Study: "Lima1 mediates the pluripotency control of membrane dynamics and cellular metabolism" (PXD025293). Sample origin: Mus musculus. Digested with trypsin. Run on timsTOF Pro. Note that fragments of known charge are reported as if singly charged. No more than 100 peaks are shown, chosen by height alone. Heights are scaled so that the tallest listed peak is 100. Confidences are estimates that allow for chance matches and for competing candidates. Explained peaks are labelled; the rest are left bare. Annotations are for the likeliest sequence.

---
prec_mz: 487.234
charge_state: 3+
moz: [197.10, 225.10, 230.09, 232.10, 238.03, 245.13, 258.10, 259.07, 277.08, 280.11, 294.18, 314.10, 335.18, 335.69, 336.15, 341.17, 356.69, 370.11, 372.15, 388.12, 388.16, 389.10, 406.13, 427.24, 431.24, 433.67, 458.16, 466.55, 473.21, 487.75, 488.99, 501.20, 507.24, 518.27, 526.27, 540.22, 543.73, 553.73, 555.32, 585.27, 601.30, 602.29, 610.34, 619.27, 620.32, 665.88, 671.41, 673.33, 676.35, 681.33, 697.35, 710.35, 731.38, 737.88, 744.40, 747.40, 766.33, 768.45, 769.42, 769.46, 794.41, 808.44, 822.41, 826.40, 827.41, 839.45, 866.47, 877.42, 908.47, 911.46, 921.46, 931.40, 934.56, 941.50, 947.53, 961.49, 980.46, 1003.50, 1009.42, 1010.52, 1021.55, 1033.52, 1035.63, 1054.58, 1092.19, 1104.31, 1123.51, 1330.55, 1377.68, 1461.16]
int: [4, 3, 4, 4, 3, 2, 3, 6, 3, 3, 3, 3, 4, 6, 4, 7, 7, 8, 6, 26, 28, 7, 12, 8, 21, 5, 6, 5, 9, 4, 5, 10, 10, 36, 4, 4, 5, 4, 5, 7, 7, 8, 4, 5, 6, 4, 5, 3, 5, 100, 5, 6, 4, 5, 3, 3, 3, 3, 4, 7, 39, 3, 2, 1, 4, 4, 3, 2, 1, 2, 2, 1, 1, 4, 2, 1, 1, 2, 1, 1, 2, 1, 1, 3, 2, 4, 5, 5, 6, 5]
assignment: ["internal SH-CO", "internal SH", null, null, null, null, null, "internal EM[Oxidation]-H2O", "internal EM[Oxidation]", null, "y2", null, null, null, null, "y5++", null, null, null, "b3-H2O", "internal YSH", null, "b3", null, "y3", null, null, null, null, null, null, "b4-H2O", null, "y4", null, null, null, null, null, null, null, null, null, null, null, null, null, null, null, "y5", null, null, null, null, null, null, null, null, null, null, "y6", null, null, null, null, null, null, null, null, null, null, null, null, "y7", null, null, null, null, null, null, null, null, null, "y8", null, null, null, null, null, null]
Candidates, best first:
  EEM[Oxidation]LFIYSHFK | very high, 99%
PTMs: oxidation on M3 | Elemental formula: C69H98N14O19S | Theoretical neutral mass: 1458.6853 Da | Explained intensity: 50% | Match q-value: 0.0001 | Source protein: Acyl-CoA-binding protein (Dbi, P31786) | Taxon: Mus musculus | Specificity: one end was not made by the enzyme | Order not fixed by the main ion series: E1-M3, F10-K11